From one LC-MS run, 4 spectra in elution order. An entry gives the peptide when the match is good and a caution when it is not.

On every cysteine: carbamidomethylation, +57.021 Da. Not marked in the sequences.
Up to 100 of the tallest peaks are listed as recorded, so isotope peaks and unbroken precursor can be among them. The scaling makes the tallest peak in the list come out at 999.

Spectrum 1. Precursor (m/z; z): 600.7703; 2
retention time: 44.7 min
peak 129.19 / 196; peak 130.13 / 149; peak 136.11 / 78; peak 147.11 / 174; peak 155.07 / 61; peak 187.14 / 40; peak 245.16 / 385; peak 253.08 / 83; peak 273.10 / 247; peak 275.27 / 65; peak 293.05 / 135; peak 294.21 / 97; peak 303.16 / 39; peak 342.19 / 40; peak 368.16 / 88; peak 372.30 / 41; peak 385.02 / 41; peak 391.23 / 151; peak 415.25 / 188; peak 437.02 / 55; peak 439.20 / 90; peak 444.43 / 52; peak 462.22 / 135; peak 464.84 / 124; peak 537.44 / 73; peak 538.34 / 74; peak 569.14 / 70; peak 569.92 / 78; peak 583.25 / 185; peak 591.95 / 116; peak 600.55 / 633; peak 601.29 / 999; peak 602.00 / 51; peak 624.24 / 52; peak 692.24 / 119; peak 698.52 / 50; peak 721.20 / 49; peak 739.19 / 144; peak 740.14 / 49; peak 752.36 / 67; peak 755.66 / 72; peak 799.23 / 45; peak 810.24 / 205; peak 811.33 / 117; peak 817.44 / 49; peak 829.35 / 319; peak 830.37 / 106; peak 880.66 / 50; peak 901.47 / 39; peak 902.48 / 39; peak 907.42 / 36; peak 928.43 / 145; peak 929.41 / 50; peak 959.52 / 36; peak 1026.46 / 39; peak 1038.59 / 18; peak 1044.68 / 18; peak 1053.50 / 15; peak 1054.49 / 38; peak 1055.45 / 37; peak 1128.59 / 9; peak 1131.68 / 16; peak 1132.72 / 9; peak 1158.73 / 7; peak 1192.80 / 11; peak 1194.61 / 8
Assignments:
147.11 → y(1)
245.16 → a(2)
273.10 → b(2)
391.23 → y(3)
415.25 → y(7)(2+)
462.22 → y(4)
464.84 → y(8)(2+)
591.95 → parent-H2O(2+)
624.24 → b(5)
692.24 → y(6)
721.20 → b(6)-H2O
739.19 → b(6)
740.14 → b(6)+i
810.24 → b(7)
829.35 → y(7)
830.37 → y(7)+i
907.42 → b(8)
928.43 → y(8)
929.41 → y(8)+i
1054.49 → b(9)
Peptide matches:
1. [+26.0157]-DMVHDDAPFK	0.80

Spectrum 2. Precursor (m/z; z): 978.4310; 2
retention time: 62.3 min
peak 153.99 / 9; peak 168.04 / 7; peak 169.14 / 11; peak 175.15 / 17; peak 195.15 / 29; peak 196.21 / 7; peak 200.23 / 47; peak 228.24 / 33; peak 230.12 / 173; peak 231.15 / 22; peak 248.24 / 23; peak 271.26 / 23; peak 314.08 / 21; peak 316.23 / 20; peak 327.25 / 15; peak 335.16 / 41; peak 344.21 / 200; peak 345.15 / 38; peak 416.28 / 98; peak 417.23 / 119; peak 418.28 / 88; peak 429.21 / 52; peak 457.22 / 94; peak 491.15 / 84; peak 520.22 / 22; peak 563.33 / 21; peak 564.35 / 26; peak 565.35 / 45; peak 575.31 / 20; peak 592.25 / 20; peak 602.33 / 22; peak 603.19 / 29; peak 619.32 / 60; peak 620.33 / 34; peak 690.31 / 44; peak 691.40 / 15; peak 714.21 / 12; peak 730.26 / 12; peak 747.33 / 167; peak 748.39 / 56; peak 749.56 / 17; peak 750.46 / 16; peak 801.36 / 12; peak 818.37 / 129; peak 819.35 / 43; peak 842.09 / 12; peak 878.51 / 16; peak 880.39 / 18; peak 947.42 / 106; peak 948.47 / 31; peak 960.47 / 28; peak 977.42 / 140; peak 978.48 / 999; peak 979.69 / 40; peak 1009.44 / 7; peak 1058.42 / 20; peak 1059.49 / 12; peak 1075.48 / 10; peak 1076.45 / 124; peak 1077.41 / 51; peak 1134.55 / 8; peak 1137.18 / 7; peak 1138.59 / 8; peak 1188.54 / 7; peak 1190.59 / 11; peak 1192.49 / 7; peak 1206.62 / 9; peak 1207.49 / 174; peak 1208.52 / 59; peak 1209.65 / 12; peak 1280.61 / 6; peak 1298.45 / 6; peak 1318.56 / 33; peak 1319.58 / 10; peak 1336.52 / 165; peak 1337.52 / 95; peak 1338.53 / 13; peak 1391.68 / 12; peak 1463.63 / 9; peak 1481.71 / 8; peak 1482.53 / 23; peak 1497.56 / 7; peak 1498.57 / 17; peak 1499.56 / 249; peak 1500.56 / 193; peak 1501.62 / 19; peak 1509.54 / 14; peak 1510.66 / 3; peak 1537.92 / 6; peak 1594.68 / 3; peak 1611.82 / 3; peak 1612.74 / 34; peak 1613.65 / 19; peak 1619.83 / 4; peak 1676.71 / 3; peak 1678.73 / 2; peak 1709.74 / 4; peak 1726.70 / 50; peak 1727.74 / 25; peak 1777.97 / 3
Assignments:
175.15 → y(1)
230.12 → b(2)
316.23 → a(3)
327.25 → b(3)-NH3
335.16 → y(2)
344.21 → b(3)
416.28 → y(3)-H2O
429.21 → a(4)
457.22 → b(4)
491.15 → y(4)
592.25 → a(5)
603.19 → b(5)-NH3
619.32 → y(5)
690.31 → y(6)
691.40 → y(6)+i
730.26 → y(7)-NH3
747.33 → y(7)
748.39 → y(7)+i
801.36 → y(8)-NH3
818.37 → y(8)
819.35 → y(8)+i
880.39 → b(7)
947.42 → y(9)
948.47 → y(9)+i
1009.44 → b(8)
1058.42 → y(10)-H2O
1076.45 → y(10)
1077.41 → y(10)+i
1138.59 → b(9)
1190.59 → y(11)-NH3
1192.49 → b(10)-NH3
1207.49 → y(11)
1208.52 → y(11)+i
1318.56 → y(12)-H2O
1336.52 → y(12)
1481.71 → y(13)-H2O
1482.53 → y(13)-NH3
1499.56 → y(13)
1500.56 → y(13)+i
1594.68 → y(14)-H2O
1612.74 → y(14)
1613.65 → y(14)+i
1709.74 → y(15)-NH3
1726.70 → y(15)
1727.74 → y(15)+i
Peptide matches:
1. TQNIYEMQ[+0.9840]EAGAQGVCR	0.99
Molecular formula: C79H126N24O30S2
Share of listed intensity explained: 55%

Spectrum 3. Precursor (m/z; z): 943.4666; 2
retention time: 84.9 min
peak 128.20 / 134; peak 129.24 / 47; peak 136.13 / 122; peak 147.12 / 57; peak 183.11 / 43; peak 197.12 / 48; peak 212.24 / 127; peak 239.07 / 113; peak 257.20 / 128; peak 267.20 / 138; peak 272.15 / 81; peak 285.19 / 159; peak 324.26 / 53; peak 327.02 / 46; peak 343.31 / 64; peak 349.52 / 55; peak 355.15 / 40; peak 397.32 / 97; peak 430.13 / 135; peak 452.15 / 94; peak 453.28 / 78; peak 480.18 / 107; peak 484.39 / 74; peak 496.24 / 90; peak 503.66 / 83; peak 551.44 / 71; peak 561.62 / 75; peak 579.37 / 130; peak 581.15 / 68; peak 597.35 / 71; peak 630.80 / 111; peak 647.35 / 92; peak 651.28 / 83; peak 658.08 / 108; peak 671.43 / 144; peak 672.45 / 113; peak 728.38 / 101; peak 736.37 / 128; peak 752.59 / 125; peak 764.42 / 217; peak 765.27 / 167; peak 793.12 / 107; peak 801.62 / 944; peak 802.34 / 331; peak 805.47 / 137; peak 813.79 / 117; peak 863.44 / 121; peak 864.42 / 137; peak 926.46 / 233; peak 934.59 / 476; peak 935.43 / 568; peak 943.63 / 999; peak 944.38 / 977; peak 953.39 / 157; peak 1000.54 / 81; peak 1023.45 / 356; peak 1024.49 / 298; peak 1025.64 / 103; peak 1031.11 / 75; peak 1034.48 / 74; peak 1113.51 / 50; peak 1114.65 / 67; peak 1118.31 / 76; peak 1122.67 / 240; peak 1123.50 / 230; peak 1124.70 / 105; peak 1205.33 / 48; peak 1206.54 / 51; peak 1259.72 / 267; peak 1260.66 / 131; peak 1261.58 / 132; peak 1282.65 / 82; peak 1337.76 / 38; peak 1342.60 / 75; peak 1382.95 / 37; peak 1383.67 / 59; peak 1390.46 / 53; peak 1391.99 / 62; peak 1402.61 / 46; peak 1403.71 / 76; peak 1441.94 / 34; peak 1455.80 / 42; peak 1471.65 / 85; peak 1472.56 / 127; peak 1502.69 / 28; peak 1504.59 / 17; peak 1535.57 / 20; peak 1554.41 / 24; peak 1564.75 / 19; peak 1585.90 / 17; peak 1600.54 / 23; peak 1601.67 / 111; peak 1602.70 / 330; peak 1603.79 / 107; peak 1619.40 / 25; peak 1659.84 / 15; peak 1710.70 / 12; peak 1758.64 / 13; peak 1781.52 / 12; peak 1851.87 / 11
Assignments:
128.20 → a(1)
136.13 → imm Y
147.12 → y(1)
257.20 → a(2)
267.20 → b(2)-H2O
285.19 → b(2)
397.32 → y(3)
484.39 → y(4)
496.24 → b(4)
647.35 → y(5)
736.37 → a(6)
764.42 → b(6)
801.62 → y(14)(2+)
863.44 → b(7)
1023.45 → y(9)
1122.67 → y(10)
1259.72 → y(11)
1260.66 → y(11)+i
1402.61 → b(12)
1471.65 → b(13)-H2O
Peptide matches:
1. [+42.0106]-IEPNMHVASFAYSHIK	0.85
Molecular formula: C86H128N22O24S
Share of listed intensity explained: 27%

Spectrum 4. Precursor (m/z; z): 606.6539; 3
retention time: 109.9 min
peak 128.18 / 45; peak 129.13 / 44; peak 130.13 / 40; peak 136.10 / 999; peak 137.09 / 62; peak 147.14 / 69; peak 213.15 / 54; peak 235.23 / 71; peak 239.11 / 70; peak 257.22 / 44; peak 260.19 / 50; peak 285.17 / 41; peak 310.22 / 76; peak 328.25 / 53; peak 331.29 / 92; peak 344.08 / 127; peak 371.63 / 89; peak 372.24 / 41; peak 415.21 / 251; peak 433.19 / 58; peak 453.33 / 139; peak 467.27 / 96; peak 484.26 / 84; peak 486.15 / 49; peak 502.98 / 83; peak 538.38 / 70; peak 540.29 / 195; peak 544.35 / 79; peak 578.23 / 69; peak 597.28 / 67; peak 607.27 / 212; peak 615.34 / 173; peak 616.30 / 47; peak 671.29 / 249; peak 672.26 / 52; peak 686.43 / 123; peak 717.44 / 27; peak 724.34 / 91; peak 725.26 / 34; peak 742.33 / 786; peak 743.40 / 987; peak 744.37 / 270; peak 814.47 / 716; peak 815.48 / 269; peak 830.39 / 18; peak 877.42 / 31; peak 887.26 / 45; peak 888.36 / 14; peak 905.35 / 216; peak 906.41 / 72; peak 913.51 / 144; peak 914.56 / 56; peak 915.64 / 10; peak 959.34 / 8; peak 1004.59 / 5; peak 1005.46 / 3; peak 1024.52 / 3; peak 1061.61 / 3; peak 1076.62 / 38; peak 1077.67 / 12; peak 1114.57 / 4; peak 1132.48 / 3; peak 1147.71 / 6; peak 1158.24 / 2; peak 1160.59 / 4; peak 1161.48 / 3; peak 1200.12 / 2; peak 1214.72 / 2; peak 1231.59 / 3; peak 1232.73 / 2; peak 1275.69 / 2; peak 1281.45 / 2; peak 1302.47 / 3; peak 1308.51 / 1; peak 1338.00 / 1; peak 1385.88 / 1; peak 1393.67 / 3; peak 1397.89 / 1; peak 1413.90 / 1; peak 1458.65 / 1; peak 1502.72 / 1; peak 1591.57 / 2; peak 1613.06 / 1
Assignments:
128.18 → a(1)
136.10 → imm Y
147.14 → y(1)
213.15 → b(4)(2+)
239.11 → b(2)-H2O
257.22 → b(2)
260.19 → y(2)
310.22 → b(3)-H2O
328.25 → b(3)
331.29 → y(3)
344.08 → y(7)(2+)
371.63 → b(7)(2+)
372.24 → y(8)(2+)
453.33 → b(8)(2+)
502.98 → b(9)(2+)
538.38 → b(10)(2+)
540.29 → b(5)
544.35 → y(5)
597.28 → y(6)-H2O
615.34 → y(6)
616.30 → y(6)+i
671.29 → b(6)
672.26 → b(6)+i
686.43 → y(7)
724.34 → b(7)-H2O
725.26 → b(7)-H2O+i
742.33 → b(7)
743.40 → y(8)
814.47 → y(9)
815.48 → y(9)+i
877.42 → a(8)
905.35 → b(8)
906.41 → b(8)+i
913.51 → y(10)
914.56 → y(10)+i
1076.62 → y(11)
1077.67 → y(11)+i
1132.48 → b(11)
1393.67 → y(14)
Peptide matches:
1. [+42.0106]-ITAPDMAYVAGAANVAIK	0.85
Molecular formula: C81H132N20O25S
Share of listed intensity explained: 81%

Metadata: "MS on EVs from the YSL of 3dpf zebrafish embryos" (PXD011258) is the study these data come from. Organism: Danio rerio. Recorded for this sample: material: extracellular vesicles. Digestion of the proteins employed trypsin. The measurements used LTQ Orbitrap as the mass spectrometer and HCD for fragmentation. Fragment tolerance: 0.5 m/z.